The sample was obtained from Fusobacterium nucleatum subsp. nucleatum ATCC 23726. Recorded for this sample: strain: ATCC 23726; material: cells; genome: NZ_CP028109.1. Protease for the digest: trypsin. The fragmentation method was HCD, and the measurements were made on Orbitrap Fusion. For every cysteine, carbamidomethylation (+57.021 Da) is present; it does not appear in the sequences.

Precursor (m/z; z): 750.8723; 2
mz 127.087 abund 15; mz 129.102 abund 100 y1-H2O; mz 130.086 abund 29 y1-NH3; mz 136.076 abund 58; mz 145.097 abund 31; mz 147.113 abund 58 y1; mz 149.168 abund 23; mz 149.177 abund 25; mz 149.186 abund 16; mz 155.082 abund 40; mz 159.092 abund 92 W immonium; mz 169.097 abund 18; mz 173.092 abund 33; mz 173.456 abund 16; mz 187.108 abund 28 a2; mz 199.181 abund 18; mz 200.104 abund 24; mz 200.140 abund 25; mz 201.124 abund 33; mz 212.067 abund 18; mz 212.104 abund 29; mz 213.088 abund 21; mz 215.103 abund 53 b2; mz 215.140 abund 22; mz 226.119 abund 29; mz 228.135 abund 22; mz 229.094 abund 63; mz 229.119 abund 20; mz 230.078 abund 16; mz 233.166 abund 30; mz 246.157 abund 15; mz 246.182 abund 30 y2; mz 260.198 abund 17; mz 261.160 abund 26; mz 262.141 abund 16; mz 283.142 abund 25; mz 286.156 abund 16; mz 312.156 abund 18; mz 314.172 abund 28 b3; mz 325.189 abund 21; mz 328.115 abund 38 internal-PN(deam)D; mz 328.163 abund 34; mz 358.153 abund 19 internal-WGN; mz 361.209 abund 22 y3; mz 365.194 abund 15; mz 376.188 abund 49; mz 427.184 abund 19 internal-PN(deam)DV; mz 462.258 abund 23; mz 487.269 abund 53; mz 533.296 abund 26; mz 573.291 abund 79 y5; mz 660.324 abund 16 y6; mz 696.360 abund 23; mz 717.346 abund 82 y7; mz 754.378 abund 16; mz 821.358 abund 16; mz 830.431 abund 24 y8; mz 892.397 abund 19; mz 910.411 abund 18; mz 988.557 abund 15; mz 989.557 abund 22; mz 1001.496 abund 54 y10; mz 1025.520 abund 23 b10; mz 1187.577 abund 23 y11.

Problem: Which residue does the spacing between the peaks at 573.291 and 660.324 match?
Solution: Here the gap is 87.033, a match for serine (S) with its residue mass of 87.032.

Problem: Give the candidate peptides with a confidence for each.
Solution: VDVWGNIGSPN(deam)DVK, probability 0.98

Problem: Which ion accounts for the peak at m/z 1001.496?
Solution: Ion: y10. m/z: 1001.496. Corresponds to the last 10 residues (GNIGSPNDVK), charge 1+.

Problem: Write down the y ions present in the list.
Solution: y1, y2, y3, y5, y6, y7, y8, y10 and y11.

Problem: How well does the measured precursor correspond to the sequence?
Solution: theoretical_mz=750.8701; error=+2.9 ppm.

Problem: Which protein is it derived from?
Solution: Phosphoenolpyruvate-protein phosphotransferase (ptsP, D5RFR8), residues 272 to 285.